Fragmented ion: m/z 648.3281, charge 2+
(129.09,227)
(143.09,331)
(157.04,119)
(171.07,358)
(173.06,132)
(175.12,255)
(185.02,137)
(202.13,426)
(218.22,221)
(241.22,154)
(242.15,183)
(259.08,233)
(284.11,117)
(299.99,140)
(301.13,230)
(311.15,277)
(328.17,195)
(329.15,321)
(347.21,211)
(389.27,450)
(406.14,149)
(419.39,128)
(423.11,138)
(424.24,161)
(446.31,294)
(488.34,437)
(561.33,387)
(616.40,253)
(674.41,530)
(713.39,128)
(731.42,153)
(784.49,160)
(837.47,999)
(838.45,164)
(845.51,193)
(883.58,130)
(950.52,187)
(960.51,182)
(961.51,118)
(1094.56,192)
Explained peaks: 837.47 [y7], 674.41 [y6], 202.13 [b2], 561.33 [y5], 329.15 [b4-NH3], 446.31 [y4], 259.08 [b3], 129.09 [y1-H2O], 218.22 [y2], 347.21 [y3], 328.17 [b4-H2O], 1094.56 [y10], 950.52 [y8], 242.15 [b3-NH3], 838.45 [y7 M+1], 241.22 [b3-H2O], 185.02 [b2-NH3], 419.39 [y7++]
Likeliest peptide: SNGSLYLDVEAK
Estimated probability: 0.99
Intensity explained: 53% | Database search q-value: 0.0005

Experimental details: The study covers Rhizobium sp. Leaf68 and Sphingomonas sp. Leaf257. The peptides come from proteins digested with trypsin. MS instrument: Orbitrap Fusion | fragmentation: HCD. Fragment tolerance: 0.5 m/z.